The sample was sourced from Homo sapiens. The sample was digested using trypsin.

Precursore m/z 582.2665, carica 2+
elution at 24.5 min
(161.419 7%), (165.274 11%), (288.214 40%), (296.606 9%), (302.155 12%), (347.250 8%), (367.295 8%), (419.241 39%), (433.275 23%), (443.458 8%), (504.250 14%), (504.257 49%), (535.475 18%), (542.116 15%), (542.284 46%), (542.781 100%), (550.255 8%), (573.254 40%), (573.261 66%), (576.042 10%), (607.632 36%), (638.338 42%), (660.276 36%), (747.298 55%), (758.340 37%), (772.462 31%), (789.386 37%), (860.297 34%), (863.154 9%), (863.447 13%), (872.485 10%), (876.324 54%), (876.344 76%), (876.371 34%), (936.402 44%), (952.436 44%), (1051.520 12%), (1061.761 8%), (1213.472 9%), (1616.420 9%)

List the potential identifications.
RAFEY(ph)EIR - confident

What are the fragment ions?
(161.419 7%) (?), (165.274 11%) (?), (288.214 40%) (?), (296.606 9%) (?), (302.155 12%) (?), (347.250 8%) (?), (367.295 8%) (?), (419.241 39%) (?), (433.275 23%) (?), (443.458 8%) (?), (504.250 14%) (?), (504.257 49%) (b4), (535.475 18%) (?), (542.116 15%) (?), (542.284 46%) (?), (542.781 100%) (?), (550.255 8%) (?), (573.254 40%) (?), (573.261 66%) (precursor-H2O 2+), (576.042 10%) (?), (607.632 36%) (?), (638.338 42%) (?), (660.276 36%) (y4), (747.298 55%) (b5), (758.340 37%) (?), (772.462 31%) (?), (789.386 37%) (?), (860.297 34%) (?), (863.154 9%) (?), (863.447 13%) (?), (872.485 10%) (?), (876.324 54%) (b6), (876.344 76%) (?), (876.371 34%) (?), (936.402 44%) (y6), (952.436 44%) (?), (1051.520 12%) (?), (1061.761 8%) (?), (1213.472 9%) (?), (1616.420 9%) (?)

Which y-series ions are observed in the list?
y4 and y6.

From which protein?
Mitotic checkpoint serine/threonine-protein kinase BUB1 beta (BUB1B, O60566), residues 60 to 67.